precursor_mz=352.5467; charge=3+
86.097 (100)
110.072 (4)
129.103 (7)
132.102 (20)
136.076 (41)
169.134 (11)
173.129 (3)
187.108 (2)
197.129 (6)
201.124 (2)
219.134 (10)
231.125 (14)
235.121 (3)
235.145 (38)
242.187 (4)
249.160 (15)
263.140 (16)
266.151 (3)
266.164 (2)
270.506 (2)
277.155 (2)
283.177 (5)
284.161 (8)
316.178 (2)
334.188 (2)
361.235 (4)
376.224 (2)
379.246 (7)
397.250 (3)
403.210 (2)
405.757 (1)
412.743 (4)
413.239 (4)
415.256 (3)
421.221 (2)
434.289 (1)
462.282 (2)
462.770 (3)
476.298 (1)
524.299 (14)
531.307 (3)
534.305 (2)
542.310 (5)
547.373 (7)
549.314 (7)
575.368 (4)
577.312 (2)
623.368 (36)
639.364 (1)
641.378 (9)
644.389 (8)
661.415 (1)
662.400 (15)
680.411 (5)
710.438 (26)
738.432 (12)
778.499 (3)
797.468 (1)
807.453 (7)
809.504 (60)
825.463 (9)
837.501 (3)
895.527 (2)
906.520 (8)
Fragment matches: y1 = 132.102, y2 = 219.134, y4 = 415.256, y6 = 680.411, y7++ = 397.250, b2 = 263.140, b3 = 376.224, b5 = 641.378, b6 = 738.432, b7 = 837.501, b8++ = 462.770, y2-H2O = 201.124, y5-H2O = 534.305, y6-H2O = 662.400, b5-H2O = 623.368, b8-H2O = 906.520, a2 = 235.145, a6 = 710.438, a7 = 809.504, int(PV-CO) = 169.134, int(VS) = 187.108, int(PV) = 197.129, int(HP) = 235.121, int(IK) = 242.187, int(YI-CO) = 249.160, int(PVS-H2O) = 266.151, int(KH) = 266.164, int(YI) = 277.155, int(PVS) = 284.161, int(HPV) = 334.188, int(IKH) = 379.246, int(HPVS) = 421.221, int(KHPV) = 462.282, int(IKHP) = 476.298, int(YIKH) = 542.310, immonium L/I = 86.097, immonium H = 110.072, immonium Y = 136.076
Best hit: VYIKHPVSL
Confidence in the match: 99%
Modifications: none; Elemental formula: C51H82N12O12; Matched intensity: 80%; Cleavages seen: 6 of 8; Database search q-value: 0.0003; From protein: 26S proteasome non-ATPase regulatory subunit 8 (PSMD8, P48556); Protein positions: 224-232; Measured neutral mass: 1054.618 Da; Order not shown by the fragments: V1-Y2, K4-H5

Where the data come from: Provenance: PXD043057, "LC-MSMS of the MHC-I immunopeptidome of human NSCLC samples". Organism: Homo sapiens. Sample conditions: material: lung tumor tissue; clinical group: non-small cell lung carcinoma; extract: MHC class I immunoprecipitation (W6/32), eluted peptides. Protease treatment was omitted before the peptides were measured. The mass spectrometer was orbitrap.